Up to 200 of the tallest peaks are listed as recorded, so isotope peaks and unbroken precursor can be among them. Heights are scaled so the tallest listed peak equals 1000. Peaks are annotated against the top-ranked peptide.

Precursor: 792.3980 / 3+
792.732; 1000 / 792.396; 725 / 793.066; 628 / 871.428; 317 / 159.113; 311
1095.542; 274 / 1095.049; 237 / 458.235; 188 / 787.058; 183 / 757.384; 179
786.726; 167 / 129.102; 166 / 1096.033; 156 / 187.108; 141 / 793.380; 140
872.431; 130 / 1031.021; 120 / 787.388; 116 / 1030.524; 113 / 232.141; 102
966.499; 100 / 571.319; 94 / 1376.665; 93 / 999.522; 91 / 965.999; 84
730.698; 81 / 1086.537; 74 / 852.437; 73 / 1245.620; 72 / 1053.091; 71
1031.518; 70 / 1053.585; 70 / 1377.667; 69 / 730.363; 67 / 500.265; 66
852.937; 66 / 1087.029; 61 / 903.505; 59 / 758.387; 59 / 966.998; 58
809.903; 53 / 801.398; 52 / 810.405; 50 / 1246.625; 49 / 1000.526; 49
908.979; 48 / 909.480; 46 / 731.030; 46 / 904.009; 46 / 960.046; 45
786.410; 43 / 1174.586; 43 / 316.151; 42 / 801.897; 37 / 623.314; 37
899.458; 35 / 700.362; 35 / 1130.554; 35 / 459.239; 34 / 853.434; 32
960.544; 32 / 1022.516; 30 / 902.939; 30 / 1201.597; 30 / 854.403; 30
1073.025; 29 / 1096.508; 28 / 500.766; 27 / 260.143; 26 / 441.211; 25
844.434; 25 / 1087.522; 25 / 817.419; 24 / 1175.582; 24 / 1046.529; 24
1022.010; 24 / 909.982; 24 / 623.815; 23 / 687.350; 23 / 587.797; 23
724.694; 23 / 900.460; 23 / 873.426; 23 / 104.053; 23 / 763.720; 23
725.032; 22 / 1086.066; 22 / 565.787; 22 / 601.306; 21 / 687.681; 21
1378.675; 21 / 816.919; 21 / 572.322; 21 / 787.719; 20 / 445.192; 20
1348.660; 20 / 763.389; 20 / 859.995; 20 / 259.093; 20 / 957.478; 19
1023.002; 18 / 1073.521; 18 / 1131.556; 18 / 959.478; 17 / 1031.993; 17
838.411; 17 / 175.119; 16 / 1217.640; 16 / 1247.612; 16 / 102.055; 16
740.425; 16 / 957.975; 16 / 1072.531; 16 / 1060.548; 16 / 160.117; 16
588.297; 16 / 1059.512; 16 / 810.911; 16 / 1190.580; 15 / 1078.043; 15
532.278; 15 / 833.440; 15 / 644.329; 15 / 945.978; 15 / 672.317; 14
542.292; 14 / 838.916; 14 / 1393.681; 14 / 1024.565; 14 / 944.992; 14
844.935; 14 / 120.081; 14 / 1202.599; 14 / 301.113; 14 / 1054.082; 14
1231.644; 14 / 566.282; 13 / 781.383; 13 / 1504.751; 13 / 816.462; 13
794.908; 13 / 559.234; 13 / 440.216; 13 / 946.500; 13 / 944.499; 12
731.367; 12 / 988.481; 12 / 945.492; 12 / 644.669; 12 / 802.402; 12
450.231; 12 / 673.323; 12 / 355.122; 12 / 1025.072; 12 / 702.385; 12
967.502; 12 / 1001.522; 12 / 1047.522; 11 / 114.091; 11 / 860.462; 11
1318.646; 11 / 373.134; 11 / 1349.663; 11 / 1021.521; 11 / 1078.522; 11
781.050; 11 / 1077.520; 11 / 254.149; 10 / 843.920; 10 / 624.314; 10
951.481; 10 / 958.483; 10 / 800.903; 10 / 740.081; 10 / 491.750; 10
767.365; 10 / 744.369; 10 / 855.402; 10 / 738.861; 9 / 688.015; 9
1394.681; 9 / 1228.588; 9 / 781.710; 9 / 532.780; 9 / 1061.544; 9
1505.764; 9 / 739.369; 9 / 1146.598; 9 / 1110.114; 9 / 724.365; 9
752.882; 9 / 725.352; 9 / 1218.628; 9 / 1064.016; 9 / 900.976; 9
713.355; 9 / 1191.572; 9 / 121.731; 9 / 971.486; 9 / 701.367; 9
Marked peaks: 175.119 (y1 +R), 232.141 (y2 +G), 458.235 (y4 +PE), 571.319 (y5 +I), 700.362 (y6 +E), 757.384 (y7 +G), 871.428 (y8 +N), 999.522 (y9 +K), 500.265 (y9++), 1130.554 (y10 +M), 565.787 (y10++), 1201.597 (y11 +A), 601.306 (y11++), 738.861 (y13++ +FQ), 816.919 (y14++ +R), 852.437 (y15++ +A), 908.979 (y16++ +L), 965.999 (y17++ +N), 1030.524 (y18++ +E), 687.350 (y18+++), 1095.049 (y19++ +E), 730.363 (y19+++), 763.389 (y20+++ +V), 187.108 (b2 +SV), 316.151 (b3 +E), 445.192 (b4 +E), 559.234 (b5 +N), 672.317 (b6 +L), 899.458 (b8 +AR), 450.231 (b8++), 1046.529 (b9 +F), 1174.586 (b10 +Q), 587.797 (b10++), 1245.620 (b11 +A), 623.314 (b11++), 1376.665 (b12 +M), 1504.751 (b13 +K), 752.882 (b13++), 809.903 (b14++ +N), 838.411 (b15++ +G), 902.939 (b16++ +E), 959.478 (b17++ +I), 1072.531 (b19++ +PE), 441.211 (y4-NH3), 854.403 (y8-NH3), 491.750 (y9-NH3++), 843.920 (y15-NH3++), 957.478 (y17-NH3++), 1021.521 (y18-H2O++), 1022.010 (y18-NH3++), 1086.537 (y19-NH3++), 725.352 (b7-H2O), 1228.588 (b11-NH3), 744.369 (b13-NH3++), 800.903 (b14-H2O++), 801.398 (b14-NH3++), 1064.016 (b19-NH3++), 159.113 (a2), 644.329 (a6), 1146.598 (a10), 1348.660 (a12), 786.726 (precursor-NH3+++), 792.396 (precursor+++), 259.093 (int EE), 260.143 (int MK), 301.113 (int NGE), 355.122 (int EEN-H2O), 373.134 (int EEN), 459.239 (int QAMK), 102.055 (E immonium), 104.053 (M immonium), 120.081 (F immonium), 160.117 (a2 13C), 500.766 (y9++ 13C), 572.322 (y5 13C), 588.297 (b10++ 13C), 623.815 (b11++ 13C), 624.314 (b11++ 13C2), 673.323 (b6 13C), 687.681 (y18+++ 13C), 688.015 (y18+++ 13C2), 701.367 (y6 13C), 730.698 (y19+++ 13C), 731.030 (y19+++ 13C2), 731.367 (y19+++ 13C3), 739.369 (y13++ 13C), 758.387 (y7 13C), 763.720 (y20+++ 13C), 787.058 (precursor-NH3+++ 13C), 787.388 (precursor-NH3+++ 13C2), 787.719 (precursor-NH3+++ 13C3), 792.732 (precursor+++ 13C), 793.066 (precursor+++ 13C2), 801.897 (b14-NH3++ 13C), 802.402 (b14-NH3++ 13C2), 810.405 (b14++ 13C), 810.911 (b14++ 13C2), 817.419 (y14++ 13C), 838.916 (b15++ 13C), 852.937 (y15++ 13C), 853.434 (y15++ 13C2), 855.402 (y8-NH3 13C), 872.431 (y8 13C), 900.460 (b8 13C), 909.480 (y16++ 13C), 909.982 (y16++ 13C2), 957.975 (y17-NH3++ 13C), 958.483 (y17-NH3++ 13C2), 966.499 (y17++ 13C), 966.998 (y17++ 13C2), 967.502 (y17++ 13C3), 1000.526 (y9 13C), 1001.522 (y9 13C2), 1022.516 (y18-NH3++ 13C), 1031.021 (y18++ 13C), 1031.518 (y18++ 13C2), 1073.025 (b19++ 13C), 1073.521 (b19++ 13C2), 1095.542 (y19++ 13C), 1131.556 (y10 13C), 1175.582 (b10 13C), 1202.599 (y11 13C), 1246.625 (b11 13C), 1349.663 (a12 13C), 1377.667 (b12 13C), 1378.675 (b12 13C2), 1505.764 (b13 13C)
Best candidate: SVEENLARFQAMKNGEIPEGR (prob. 0.99)
Formula: C100H163N31O34S
Intensity explained: 82%
Cleavages seen: 19 of 20
Order not fixed by the main ion series: P18-E19

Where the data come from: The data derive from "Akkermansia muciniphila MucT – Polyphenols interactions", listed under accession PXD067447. Organism of origin: Akkermansia muciniphila ATCC BAA-835. Sample details: strain: MucT (ATCC BAA-835); material: cells; medium: basal medium; treatment: vehicle control; time: 21 h. The sample was digested using trypsin. Instrument: Orbitrap Exploris 480 (fragmentation by HCD).